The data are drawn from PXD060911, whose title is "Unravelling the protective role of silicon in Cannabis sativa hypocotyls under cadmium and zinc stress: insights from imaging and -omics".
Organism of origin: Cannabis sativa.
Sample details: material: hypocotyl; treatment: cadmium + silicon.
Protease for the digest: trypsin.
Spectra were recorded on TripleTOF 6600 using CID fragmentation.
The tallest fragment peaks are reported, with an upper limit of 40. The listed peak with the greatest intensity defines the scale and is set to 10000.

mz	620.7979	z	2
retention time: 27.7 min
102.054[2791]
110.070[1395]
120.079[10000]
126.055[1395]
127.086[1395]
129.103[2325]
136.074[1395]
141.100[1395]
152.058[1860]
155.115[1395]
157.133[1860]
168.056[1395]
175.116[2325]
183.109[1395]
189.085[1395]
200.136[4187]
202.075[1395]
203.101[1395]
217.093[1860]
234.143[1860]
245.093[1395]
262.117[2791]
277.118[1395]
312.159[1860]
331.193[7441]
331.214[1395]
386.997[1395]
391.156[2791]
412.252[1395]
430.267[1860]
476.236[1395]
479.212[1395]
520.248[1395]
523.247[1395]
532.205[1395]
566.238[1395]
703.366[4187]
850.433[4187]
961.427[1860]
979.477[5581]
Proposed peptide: FNEFEGSVPSK (secure, 99%)
Mods: none | Chemical formula: C56H81N13O19 | Precursor mass error: +3.3 ppm | Matched intensity: 54% | Backbone bonds with an ion: 6 of 10 | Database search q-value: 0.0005 | Order taken from the database: F1-N2, E5-S7, S10-K11
Peak identities: 102.054 -> E immonium, 120.079 -> F immonium, 129.103 -> y_1-H2O, 234.143 -> y_2, 245.093 -> b_2-NH3, 262.117 -> b_2, 277.118 -> int EF, 331.193 -> y_3, 391.156 -> b_3, 412.252 -> y_4-H2O, 430.267 -> y_4, 703.366 -> y_7, 850.433 -> y_8, 979.477 -> y_9